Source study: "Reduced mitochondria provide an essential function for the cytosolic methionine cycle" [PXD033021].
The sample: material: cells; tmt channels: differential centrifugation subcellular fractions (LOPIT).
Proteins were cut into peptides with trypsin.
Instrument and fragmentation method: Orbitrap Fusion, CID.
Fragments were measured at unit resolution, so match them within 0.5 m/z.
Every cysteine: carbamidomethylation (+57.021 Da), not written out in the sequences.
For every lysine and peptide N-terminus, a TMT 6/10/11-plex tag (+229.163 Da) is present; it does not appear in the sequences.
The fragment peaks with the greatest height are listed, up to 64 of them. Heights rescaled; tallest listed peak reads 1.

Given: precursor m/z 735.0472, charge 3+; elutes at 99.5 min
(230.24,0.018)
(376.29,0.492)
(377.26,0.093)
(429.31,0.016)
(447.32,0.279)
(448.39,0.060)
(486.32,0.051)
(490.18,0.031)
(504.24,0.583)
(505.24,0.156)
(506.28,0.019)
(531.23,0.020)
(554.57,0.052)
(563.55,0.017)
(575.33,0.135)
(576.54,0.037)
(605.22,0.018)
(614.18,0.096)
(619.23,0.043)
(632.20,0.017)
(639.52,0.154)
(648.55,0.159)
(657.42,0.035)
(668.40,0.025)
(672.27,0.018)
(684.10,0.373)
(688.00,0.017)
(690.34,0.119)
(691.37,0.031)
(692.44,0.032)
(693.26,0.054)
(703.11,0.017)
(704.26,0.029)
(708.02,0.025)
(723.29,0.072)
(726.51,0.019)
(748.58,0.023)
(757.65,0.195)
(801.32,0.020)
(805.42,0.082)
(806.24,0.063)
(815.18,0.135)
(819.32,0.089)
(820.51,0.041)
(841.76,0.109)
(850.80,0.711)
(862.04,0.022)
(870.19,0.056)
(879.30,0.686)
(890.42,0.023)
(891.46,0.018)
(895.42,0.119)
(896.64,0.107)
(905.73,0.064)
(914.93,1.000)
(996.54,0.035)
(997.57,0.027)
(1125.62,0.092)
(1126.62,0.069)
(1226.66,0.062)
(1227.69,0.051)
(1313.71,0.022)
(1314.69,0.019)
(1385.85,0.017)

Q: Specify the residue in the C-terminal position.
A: Lysine (K)

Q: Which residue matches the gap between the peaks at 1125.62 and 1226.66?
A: The residue matching the gap of 101.04 is threonine (T), residue mass 101.05.

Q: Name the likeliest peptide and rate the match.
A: LM[Oxidation]ELYTETSAEDAGAK - 99%

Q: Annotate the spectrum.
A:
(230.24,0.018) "?"
(376.29,0.492) "y1"
(377.26,0.093) "y1+i"
(429.31,0.016) "?"
(447.32,0.279) "y2"
(448.39,0.060) "y2+i"
(486.32,0.051) "y3-H2O"
(490.18,0.031) "b2"
(504.24,0.583) "y3"
(505.24,0.156) "y3+i"
(506.28,0.019) "?"
(531.23,0.020) "?"
(554.57,0.052) "?"
(563.55,0.017) "?"
(575.33,0.135) "y4"
(576.54,0.037) "?"
(605.22,0.018) "?"
(614.18,0.096) "b8^2"
(619.23,0.043) "b3"
(632.20,0.017) "?"
(639.52,0.154) "?"
(648.55,0.159) "b9-H2O^2"
(657.42,0.035) "b9^2"
(668.40,0.025) "?"
(672.27,0.018) "?"
(684.10,0.373) "b10-H2O^2"
(688.00,0.017) "?"
(690.34,0.119) "y5"
(691.37,0.031) "y5+i"
(692.44,0.032) "?"
(693.26,0.054) "?"
(703.11,0.017) "?"
(704.26,0.029) "?"
(708.02,0.025) "?"
(723.29,0.072) "?"
(726.51,0.019) "?"
(748.58,0.023) "?"
(757.65,0.195) "b11^2"
(801.32,0.020) "y6-H2O"
(805.42,0.082) "?"
(806.24,0.063) "?"
(815.18,0.135) "b12^2"
(819.32,0.089) "y6"
(820.51,0.041) "y6+i"
(841.76,0.109) "b13-H2O^2 or b13-NH3^2"
(850.80,0.711) "b13^2"
(862.04,0.022) "?"
(870.19,0.056) "?"
(879.30,0.686) "b14^2"
(890.42,0.023) "y7"
(891.46,0.018) "?"
(895.42,0.119) "b5"
(896.64,0.107) "?"
(905.73,0.064) "?"
(914.93,1.000) "?"
(996.54,0.035) "b6"
(997.57,0.027) "b6+i"
(1125.62,0.092) "b7"
(1126.62,0.069) "b7+i"
(1226.66,0.062) "b8"
(1227.69,0.051) "b8+i"
(1313.71,0.022) "b9"
(1314.69,0.019) "b9+i"
(1385.85,0.017) "?"